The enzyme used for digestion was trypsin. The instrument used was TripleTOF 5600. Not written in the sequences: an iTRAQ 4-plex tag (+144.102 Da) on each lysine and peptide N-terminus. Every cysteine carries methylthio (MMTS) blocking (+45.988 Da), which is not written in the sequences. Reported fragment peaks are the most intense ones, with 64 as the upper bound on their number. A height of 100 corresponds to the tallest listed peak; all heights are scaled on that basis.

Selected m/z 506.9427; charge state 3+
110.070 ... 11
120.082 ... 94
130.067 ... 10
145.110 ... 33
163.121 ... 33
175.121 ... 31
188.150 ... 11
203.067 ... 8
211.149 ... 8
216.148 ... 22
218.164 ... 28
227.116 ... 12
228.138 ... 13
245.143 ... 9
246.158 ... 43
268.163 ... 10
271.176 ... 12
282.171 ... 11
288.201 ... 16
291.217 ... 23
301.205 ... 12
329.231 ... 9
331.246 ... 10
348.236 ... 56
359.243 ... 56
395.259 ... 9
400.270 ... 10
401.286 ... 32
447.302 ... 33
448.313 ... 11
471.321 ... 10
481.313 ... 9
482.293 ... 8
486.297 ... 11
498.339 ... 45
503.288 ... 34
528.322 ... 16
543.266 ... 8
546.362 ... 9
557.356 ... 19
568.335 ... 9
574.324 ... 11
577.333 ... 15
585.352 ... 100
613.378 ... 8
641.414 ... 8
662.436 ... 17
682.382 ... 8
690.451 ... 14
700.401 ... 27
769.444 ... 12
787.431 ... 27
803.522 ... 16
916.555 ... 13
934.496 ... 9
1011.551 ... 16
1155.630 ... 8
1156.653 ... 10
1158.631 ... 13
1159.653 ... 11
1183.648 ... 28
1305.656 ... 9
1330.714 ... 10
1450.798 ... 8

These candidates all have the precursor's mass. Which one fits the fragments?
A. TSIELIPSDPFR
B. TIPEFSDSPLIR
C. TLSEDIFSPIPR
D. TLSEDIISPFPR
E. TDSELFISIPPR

(B)

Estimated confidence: near certain
Peak assignments: 120.082 F immonium; 145.110 intact tag; 175.121 y(1); 218.164 a(1); 246.158 b(1); 271.176 y(2)-NH3; 288.201 y(2); 331.246 a(2); 359.243 b(2); 401.286 y(3); 481.313 y(4)-NH3; 498.339 y(4); 568.335 y(5)-NH3; 682.382 y(6)-H2O; 700.401 y(6); 787.431 y(7); 934.496 y(8)